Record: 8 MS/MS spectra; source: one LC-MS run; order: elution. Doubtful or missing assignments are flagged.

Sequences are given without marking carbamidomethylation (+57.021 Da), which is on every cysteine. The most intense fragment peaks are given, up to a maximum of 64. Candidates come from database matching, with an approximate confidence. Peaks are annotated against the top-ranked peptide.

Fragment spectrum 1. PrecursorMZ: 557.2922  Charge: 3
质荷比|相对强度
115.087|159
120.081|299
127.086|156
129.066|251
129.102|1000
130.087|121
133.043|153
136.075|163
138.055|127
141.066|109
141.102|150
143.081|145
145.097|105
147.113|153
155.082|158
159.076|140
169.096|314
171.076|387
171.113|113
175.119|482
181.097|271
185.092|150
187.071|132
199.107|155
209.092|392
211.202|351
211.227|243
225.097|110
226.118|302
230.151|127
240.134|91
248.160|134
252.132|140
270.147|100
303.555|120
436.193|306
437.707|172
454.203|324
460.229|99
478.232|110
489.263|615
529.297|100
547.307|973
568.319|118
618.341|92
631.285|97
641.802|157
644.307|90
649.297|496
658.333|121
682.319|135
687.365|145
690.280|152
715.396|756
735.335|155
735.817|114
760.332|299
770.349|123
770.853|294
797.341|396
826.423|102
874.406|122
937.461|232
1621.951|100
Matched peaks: 129.102 (y1-H2O), 130.087 (y1-NH3), 147.113 (y1), 199.107 (a2), 209.092 (b2-H2O), 230.151 (y2-H2O), 248.160 (y2), 270.147 (a3), 478.232 (b9^2+), 529.297 (y5-H2O), 547.307 (y5), 618.341 (y6), 715.396 (y7), 826.423 (b8), 937.461 (b9-H2O)
Plausible peptides:
- EPAPTTTKEPAPTTTK 90%
PTMs: none; Error: -1.4 ppm; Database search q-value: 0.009; Measured neutral mass: 1668.855 Da; Order not fixed by the main ion series: E1-K8, P12-T14
Probably mixed in: HSQTIDDPQCPSGTK/3 at m/z 557.59, with 225.097 (b2), 454.203 (b4), 489.263 (y5), 649.297 (y6), 797.341 (b7), 874.406 (y8)

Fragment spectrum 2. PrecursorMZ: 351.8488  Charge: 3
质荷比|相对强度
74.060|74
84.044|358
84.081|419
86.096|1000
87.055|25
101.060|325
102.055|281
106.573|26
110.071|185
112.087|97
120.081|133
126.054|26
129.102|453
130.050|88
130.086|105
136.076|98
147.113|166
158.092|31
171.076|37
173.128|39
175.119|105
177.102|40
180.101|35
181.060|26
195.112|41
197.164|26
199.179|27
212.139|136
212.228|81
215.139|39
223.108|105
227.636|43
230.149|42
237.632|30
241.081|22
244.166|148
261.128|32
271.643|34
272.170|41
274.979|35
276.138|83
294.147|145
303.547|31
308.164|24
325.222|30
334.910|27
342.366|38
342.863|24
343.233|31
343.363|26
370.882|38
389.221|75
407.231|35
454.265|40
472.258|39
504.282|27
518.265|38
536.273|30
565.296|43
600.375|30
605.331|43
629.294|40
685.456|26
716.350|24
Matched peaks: 74.060 (y1^2+), 84.044 (E-H2O immonium), 84.081 (K-NH3 immonium), 86.096 (L/I immonium), 102.055 (E immonium), 129.102 (y1-H2O), 130.086 (y1-NH3), 147.113 (y1), 195.112 (b3^2+), 212.139 (b2-CH4SO), 230.149 (y2-CH4SO), 276.138 (b2), 294.147 (y2), 325.222 (b3-CH4SO), 343.233 (y3-CH4SO), 389.221 (b3), 407.231 (y3), 454.265 (b4-CH4SO), 518.265 (b4), 536.273 (y4), 629.294 (b5-H2O)
Plausible peptides:
- KM[+15.9949]LEEIM[+15.9949]K 99%
PTMs: oxidation on M2 and oxidation on M7; Error: -0.0 ppm; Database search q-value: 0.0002; Measured neutral mass: 1052.525 Da; Order not fixed by the main ion series: K1-M2

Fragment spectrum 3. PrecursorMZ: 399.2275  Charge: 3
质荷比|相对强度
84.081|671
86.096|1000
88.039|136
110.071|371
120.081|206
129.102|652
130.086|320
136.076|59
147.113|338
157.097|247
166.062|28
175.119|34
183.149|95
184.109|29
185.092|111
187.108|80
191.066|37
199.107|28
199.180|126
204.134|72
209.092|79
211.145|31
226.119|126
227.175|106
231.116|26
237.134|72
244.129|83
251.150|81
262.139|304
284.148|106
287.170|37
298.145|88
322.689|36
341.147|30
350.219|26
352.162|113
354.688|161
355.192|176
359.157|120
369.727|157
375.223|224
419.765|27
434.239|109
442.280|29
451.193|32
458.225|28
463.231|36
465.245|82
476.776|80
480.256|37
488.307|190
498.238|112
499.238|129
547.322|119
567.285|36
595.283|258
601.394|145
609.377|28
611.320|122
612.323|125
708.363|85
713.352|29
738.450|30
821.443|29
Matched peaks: no ion series assigned
Plausible peptides: no reliable match
Measured neutral mass: 1194.661 Da

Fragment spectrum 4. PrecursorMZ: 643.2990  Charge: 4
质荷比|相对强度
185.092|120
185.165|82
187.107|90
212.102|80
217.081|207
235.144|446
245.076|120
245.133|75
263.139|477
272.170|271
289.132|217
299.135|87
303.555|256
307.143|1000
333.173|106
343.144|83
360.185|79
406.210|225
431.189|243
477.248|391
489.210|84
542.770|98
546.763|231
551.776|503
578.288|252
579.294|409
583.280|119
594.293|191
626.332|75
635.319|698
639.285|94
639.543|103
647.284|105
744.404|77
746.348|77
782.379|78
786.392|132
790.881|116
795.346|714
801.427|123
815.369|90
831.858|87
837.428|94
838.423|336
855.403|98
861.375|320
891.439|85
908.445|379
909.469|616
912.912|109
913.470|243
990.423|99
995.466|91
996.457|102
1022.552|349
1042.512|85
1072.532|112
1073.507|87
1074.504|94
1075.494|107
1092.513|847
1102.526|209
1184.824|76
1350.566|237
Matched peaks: 185.092 (internal PS), 217.081 (internal DE-CO), 245.076 (internal DE), 289.132 (y2-H2O), 307.143 (y2), 406.210 (y3), 431.189 (b7^2+), 477.248 (y4), 546.763 (y10^2+), 578.288 (y5), 635.319 (y6), 647.284 (b5), 746.348 (b6), 782.379 (y14-NH3^2+), 790.881 (y14^2+), 795.346 (y7), 855.403 (y15^2+), 861.375 (b7), 912.912 (y16^2+), 990.423 (b8), 995.466 (y9), 1074.504 (y10-H2O), 1075.494 (y10-NH3), 1092.513 (y10), 1350.566 (b11)
Plausible peptides:
- KDCKDVDECSLKPSICGTAVCK 99%
PTMs: only the fixed ones; Error: +0.9 ppm; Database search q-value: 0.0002; Measured neutral mass: 2569.167 Da; Order not fixed by the main ion series: K1-D5, C9-L11, S14-I15, C21-K22

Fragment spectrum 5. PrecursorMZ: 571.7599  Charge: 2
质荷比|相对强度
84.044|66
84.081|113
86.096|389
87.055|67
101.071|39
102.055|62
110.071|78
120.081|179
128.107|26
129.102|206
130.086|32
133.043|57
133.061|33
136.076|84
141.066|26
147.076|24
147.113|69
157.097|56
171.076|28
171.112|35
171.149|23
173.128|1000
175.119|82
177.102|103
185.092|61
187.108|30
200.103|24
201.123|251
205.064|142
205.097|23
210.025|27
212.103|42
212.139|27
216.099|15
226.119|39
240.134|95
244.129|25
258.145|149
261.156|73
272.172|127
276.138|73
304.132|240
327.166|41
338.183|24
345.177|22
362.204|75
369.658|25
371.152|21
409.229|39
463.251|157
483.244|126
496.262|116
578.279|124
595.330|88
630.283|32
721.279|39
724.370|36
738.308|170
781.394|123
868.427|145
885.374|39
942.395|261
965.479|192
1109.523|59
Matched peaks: 84.081 (K-NH3 immonium), 86.096 (L/I immonium), 87.055 (N immonium), 120.081 (F immonium), 129.102 (y1-H2O), 130.086 (y1-NH3), 133.043 (C(cam) immonium), 147.113 (y1), 171.112 (internal LG), 173.128 (a2), 177.102 (internal GF-CO), 201.123 (b2), 205.097 (internal GF), 216.099 (internal TN), 240.134 (b3-H2O), 244.129 (y2-NH3), 258.145 (b3), 261.156 (y2), 345.177 (y3-NH3), 362.204 (y3), 369.658 (y6^2+), 463.251 (y4), 578.279 (y5), 721.279 (y6-NH3), 738.308 (y6), 885.374 (y7), 942.395 (y8)
Plausible peptides:
- SLGFCDTTNK 99%
PTMs: only the fixed ones; Error: -1.9 ppm; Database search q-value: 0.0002; Measured neutral mass: 1141.505 Da; Order not fixed by the main ion series: S1-L2

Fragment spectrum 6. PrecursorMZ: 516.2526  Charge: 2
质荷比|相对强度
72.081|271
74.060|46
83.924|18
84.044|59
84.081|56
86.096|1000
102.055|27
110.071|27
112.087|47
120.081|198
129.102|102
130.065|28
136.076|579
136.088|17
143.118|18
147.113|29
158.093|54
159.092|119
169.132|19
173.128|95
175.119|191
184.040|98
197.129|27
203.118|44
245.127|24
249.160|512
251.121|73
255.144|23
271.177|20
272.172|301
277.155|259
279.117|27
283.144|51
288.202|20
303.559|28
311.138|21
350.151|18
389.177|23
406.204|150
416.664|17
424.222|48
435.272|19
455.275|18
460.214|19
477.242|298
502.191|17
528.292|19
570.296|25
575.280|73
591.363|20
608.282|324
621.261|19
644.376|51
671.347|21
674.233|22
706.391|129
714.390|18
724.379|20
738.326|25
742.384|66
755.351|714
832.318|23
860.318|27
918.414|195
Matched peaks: 86.096 (L/I immonium), 112.087 (R-NH3 immonium), 120.081 (F immonium), 136.076 (Y immonium), 158.093 (y1-NH3), 175.119 (y1), 245.127 (y2-NH3), 249.160 (a2), 251.121 (internal FM-CO), 277.155 (b2), 279.117 (internal FM), 283.144 (internal YF-CO), 311.138 (internal YF), 350.151 (internal FMA), 389.177 (y4-NH3), 406.204 (y4), 424.222 (b3), 460.214 (y5-NH3), 477.242 (y5), 608.282 (y6), 738.326 (y7-NH3), 755.351 (y7), 918.414 (y8)
Plausible peptides:
- IYFMAGSSR 99%
PTMs: none; Error: +0.0 ppm; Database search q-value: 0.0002; Measured neutral mass: 1030.491 Da; Order not fixed by the main ion series: G6-S8

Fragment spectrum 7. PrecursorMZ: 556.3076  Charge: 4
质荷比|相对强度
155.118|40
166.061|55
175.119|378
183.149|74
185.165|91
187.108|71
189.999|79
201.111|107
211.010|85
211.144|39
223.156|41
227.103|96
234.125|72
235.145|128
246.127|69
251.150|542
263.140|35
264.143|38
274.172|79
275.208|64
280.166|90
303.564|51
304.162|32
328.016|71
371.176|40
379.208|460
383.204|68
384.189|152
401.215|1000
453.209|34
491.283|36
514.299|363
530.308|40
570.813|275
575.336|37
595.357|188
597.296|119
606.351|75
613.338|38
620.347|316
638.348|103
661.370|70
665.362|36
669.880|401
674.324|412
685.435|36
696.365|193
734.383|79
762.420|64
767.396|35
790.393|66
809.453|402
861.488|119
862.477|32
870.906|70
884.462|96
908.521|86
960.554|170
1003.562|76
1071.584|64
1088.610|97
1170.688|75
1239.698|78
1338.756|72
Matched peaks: 175.119 (y1), 183.149 (internal PL-CO), 201.111 (y3^2+), 211.144 (internal PL), 223.156 (a2), 227.103 (internal PE), 251.150 (b2), 304.162 (y2), 371.176 (internal PLC), 379.208 (b3), 383.204 (y3-H2O), 384.189 (y3-NH3), 401.215 (y3), 453.209 (internal TDHV), 514.299 (y4), 570.813 (b10^2+), 575.336 (b5), 620.347 (b11^2+), 661.370 (b12-NH3^2+), 669.880 (b12^2+), 674.324 (y5), 884.462 (y7), 1003.562 (b9), 1338.756 (b12)
Plausible peptides:
- LHQPVVLTDHVVPLCLPER 99%
PTMs: only the fixed ones; Error: -1.3 ppm; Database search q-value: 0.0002; Measured neutral mass: 2221.201 Da; Order not fixed by the main ion series: L1-H2, P4-V5, V6-D9, P13-L14

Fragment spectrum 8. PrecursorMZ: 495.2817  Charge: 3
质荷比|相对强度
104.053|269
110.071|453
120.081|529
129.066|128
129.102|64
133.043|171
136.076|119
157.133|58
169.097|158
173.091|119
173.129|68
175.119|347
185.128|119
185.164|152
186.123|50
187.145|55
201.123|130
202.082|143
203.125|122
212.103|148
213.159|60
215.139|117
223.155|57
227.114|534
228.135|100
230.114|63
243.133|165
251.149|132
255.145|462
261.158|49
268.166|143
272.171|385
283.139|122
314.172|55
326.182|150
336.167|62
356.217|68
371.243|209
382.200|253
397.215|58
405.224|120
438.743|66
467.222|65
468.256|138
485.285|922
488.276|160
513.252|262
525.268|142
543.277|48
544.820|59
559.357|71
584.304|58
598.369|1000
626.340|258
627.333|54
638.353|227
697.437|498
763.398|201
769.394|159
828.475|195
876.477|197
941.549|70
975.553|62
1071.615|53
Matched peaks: 104.053 (M immonium), 129.066 (b2), 157.133 (internal AL-CO), 173.091 (internal AT), 175.119 (y1), 185.128 (internal AL), 185.164 (internal VL-CO), 186.123 (y3^2+), 212.103 (b3-H2O), 213.159 (internal VL), 215.139 (internal LE-CO), 228.135 (internal LN), 230.114 (b3), 243.133 (internal LE), 255.145 (y2-NH3), 272.171 (y2), 283.139 (b4-H2O), 314.172 (internal ALE), 356.217 (internal LEL), 371.243 (y3), 468.256 (y4-NH3), 485.285 (y4), 525.268 (b6-H2O), 543.277 (b6), 598.369 (y5), 638.353 (b7-H2O), 697.437 (y6), 769.394 (b8-H2O), 828.475 (y7), 941.549 (y8)
Plausible peptides:
- GATALELMVLNVPR 99%
PTMs: none; Error: +0.3 ppm; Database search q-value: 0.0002; Measured neutral mass: 1482.823 Da; Order not fixed by the main ion series: G1-A2, A4-E6

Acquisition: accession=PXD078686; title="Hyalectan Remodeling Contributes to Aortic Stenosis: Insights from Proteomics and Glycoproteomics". The sample derives from Homo sapiens. Human aortic valve leaflets from heart transplant donors (controls) and from patients with calcific aortic valve disease, the latter split into noncalcified and calcified regions, were profiled by extracellular matrix proteomics to study hyalectan remodelling. This dataset holds the guanidine hydrochloride (core matrisome) extracts. The sample: material: aortic valve leaflet; extract: 4 M guanidine hydrochloride extract (core matrisome), deglycosylated. enzyme=trypsin. How were the spectra acquired? On Q Exactive HF, using HCD.